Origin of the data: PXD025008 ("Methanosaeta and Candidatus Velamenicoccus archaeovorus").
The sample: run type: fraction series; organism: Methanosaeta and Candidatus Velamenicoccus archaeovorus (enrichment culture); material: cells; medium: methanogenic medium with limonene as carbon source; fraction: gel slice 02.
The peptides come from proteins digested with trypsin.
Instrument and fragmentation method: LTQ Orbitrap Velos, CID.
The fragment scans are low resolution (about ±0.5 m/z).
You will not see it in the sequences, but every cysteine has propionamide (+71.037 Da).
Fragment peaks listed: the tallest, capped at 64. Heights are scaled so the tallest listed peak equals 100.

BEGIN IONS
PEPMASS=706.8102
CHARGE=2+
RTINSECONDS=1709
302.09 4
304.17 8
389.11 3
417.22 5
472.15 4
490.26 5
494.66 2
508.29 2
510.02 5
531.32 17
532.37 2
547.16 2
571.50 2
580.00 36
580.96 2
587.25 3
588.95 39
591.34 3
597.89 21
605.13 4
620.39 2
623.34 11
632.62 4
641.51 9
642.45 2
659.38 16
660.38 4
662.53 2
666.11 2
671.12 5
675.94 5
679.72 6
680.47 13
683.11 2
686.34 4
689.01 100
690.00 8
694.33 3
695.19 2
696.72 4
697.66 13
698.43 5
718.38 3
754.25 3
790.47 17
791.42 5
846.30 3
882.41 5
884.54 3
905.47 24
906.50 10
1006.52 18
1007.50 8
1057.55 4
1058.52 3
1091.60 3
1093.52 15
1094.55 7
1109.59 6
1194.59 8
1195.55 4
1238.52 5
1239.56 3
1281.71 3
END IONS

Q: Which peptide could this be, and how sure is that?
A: MSTSTDMQNIER
Confidence in the match: secure, 99%

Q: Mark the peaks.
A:
- 304.17: y2
- 417.22: y3
- 531.32: y4
- 659.38: y5
- 790.47: y6
- 905.47: y7
- 1006.52: y8
- 1093.52: y9
- 1194.59: y10
- 597.89: y10++
- 1281.71: y11
- 641.51: y11++
- 508.29: b5
- 623.34: b6
- 754.25: b7
- 882.41: b8
- 1109.59: b10
- 1238.52: b11
- 588.95: y10-H2O++
- 302.09: b3-H2O
- 389.11: b4-H2O
- 490.26: b5-H2O
- 697.66: parent-H2O++
- 532.37: y4 isotope
- 660.38: y5 isotope
- 791.42: y6 isotope
- 906.50: y7 isotope
- 1007.50: y8 isotope
- 1094.55: y9 isotope
- 1195.55: y10 isotope
- 1239.56: b11 isotope

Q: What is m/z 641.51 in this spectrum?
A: It is y11++ at m/z 641.51: the last 11 residues (STSTDMQNIER), charge 2+.